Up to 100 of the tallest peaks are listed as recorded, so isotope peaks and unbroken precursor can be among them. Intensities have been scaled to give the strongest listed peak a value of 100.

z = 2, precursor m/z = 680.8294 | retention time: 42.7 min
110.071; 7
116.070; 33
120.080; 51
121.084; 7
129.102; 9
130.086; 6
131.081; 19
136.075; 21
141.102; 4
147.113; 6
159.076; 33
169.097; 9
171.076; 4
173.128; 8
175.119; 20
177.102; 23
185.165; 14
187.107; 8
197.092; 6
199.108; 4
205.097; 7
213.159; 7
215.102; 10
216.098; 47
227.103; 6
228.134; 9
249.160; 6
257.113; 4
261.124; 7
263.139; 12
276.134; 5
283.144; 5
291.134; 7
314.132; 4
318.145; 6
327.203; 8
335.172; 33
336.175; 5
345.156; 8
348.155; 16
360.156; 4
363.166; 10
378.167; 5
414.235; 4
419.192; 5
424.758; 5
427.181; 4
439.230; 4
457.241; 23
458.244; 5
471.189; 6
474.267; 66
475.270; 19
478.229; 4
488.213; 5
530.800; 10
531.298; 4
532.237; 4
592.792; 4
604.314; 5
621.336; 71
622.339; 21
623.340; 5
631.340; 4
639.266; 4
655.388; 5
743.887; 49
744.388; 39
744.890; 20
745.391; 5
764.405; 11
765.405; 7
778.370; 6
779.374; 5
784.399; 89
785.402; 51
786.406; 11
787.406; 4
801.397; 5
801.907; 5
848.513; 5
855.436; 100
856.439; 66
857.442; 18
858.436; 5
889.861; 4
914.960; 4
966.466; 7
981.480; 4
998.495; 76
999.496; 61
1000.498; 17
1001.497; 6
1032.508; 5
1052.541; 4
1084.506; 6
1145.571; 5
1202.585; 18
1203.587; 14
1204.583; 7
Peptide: SAGFE(me)AYFPTTR
Match confidence: fairly high
PTMs: methylation on E5 | Molecular formula: C63H89N15O19 | Precursor mass error: -1.2 ppm | Bond coverage: 8 of 11 | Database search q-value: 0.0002 | Neutral mass: 1359.644 Da | Residues whose order the peaks leave open: S1-A2, P9-T11
Interpreted peaks: immonium F at 120.080 | immonium F+i at 121.084 | a2 at 131.081 | immonium Y at 136.075 | b2 at 159.076 | y1 at 175.119 | internal GF-CO at 177.102 | internal E(me)A-CO at 187.107 | internal E(me)A-H2O at 197.092 | internal PT at 199.108 | internal GF at 205.097 | internal E(me)A at 215.102 | b3 at 216.098 | internal FE(me)-CO at 263.139 | internal AGF at 276.134 | internal FE(me) at 291.134 | a4 at 335.172 | a4+i at 336.175 | b4-H2O at 345.156 | internal GFE(me) at 348.155 | internal E(me)AY-H2O at 360.156 | b4 at 363.166 | internal E(me)AY at 378.167 | internal AGFE(me) at 419.192 | y4-NH3 at 457.241 | y4-NH3+i at 458.244 | y4 at 474.267 | y4+i at 475.270 | b5-H2O at 488.213 | y10-H2O^2 at 592.792 | y5-NH3 at 604.314 | y5 at 621.336 | y5+i at 622.339 | y5+2i at 623.340 | y6 at 784.399 | y6+i at 785.402 | y6+2i at 786.406 | y6+3i at 787.406 | y7 at 855.436 | y7+i at 856.439 | y7+2i at 857.442 | y8 at 998.495 | y8+i at 999.496 | y8+2i at 1000.498 | y8+3i at 1001.497 | y9 at 1145.571 | y10 at 1202.585 | y10+i at 1203.587 | y10+2i at 1204.583

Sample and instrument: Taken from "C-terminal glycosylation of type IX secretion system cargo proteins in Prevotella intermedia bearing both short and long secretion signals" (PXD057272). Sample: Prevotella intermedia ATCC 25611 = DSM 20706. Conditions of this sample: strain: ATCC 25611; medium: brain-heart infusion and tryptic soy broth with hemin, vitamin K and cysteine; time: 24 h growth. Proteolysis was carried out with trypsin. The experiment used Orbitrap Fusion Lumos as its mass spectrometer.